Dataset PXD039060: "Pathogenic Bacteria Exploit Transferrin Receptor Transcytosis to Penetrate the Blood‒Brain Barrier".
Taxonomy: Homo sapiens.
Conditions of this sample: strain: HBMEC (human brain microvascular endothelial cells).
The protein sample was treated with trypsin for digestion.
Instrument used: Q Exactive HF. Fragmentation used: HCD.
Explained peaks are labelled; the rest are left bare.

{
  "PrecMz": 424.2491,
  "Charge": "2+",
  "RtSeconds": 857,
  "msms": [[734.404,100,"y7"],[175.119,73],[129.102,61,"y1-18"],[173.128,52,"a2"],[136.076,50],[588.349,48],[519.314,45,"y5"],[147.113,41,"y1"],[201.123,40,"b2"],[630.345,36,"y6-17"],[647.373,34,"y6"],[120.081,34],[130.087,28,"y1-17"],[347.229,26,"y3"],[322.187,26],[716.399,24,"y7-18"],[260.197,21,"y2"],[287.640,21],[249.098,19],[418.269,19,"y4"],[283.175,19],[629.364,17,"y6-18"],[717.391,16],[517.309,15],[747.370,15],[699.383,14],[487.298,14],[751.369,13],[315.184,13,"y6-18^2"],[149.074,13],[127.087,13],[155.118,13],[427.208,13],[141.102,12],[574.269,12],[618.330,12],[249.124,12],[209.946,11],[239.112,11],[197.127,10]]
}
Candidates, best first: {"LSQTASLK": "secure, 99%"}
Elemental formula: C36H66N10O13; Calculated monoisotopic mass: 846.4811 Da; Error: +3.0 ppm; Matched intensity: 52%; Bond coverage: 7 of 7; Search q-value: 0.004; Organism: Homo sapiens; Neutral mass: 846.484 Da; Termini: one end was not made by the enzyme